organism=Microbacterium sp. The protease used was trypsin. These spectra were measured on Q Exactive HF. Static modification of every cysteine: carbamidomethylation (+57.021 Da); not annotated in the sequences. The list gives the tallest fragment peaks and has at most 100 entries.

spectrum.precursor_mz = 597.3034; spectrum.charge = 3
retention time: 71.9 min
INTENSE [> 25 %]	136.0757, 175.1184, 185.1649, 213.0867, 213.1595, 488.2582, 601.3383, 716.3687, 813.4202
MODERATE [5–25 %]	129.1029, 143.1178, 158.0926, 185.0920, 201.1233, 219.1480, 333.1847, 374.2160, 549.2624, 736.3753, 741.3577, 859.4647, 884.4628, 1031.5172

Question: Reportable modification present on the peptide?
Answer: None to report.

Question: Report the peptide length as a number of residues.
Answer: 17 residues in total.

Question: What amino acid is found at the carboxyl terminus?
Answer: R, that is, arginine.

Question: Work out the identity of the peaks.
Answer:
y1 +R 175.1184
y4 +GAA 374.2160
y5 +N 488.2582
y6 +I 601.3383
y7 +D 716.3687
y8 +P 813.4202
y9 +A 884.4628
y10 +F 1031.5172
b2 +IV 213.1595
y1-NH3 158.0926
b7-H2O 741.3577
a2 185.1649
PD-CO internal 185.0920
PD internal 213.0867

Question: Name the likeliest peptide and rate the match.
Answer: IVIGCDTFAPDINGAAR [99%]

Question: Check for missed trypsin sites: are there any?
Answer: None.

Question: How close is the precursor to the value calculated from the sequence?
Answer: Error +3.1 ppm vs. calculated m/z 597.3016.

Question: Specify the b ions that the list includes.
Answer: b2.